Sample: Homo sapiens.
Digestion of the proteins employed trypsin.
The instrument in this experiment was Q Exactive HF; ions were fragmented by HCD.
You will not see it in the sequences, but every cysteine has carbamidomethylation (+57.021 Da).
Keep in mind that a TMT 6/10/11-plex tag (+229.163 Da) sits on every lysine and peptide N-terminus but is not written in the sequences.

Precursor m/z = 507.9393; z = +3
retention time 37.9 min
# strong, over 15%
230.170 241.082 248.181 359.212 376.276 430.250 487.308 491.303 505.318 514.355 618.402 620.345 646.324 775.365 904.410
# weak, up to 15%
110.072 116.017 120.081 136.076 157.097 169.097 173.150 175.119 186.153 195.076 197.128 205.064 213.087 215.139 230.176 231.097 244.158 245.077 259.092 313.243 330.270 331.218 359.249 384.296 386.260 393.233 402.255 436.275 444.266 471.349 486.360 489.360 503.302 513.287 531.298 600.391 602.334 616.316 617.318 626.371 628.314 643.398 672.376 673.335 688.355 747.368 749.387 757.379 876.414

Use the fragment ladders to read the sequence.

The precursor sits at m/z 507.9393 with charge 3+, so the neutral mass is 1520.796 Da.

y fragments, read from the C-terminus, starting with one water and one proton (19.018):
y1 376.276: +357.258 = K(+229.16)
y2 505.318: +129.042 = E
y3 618.402: +113.084 = L/I
End of the y ladder to MH+: 903.40 = a stretch of undetermined residues

b series, read from the N-terminus, starting from a proton (1.007):
b1 359.212: +358.205 = E with the terminal +229.16
b2 430.250: +71.038 = A
b3 531.298: +101.048 = T
b4 646.324: +115.026 = D
b5 775.365: +129.041 = E
b6 904.410: +129.045 = E
From the last b ion up to MH+ less water: 599.38 = a stretch of undetermined residues

The matching peptide is EATDEELEK; 1520.798 Da is its calculated mass. The ladders do not distinguish L from I.

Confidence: secure
Marked peaks: y1 376.276 | y2 505.318 | y3 618.402 | b1 359.212 | b2 430.250 | b3 531.298 | b4 646.324 | b5 775.365 | b6 904.410 | y1-NH3 359.249 | y2-H2O 487.308 | y2-H2O^2 244.158 | y3-H2O 600.391 | b3-H2O 513.287 | b4-H2O 628.314 | a1 331.218 | a2 402.255 | a3 503.302 | a5 747.368 | a6 876.414 | int. EE-CO 231.097 | int. EE-H2O 241.082 | int. DE 245.077 | int. EE 259.092 | cleaved tag 230.170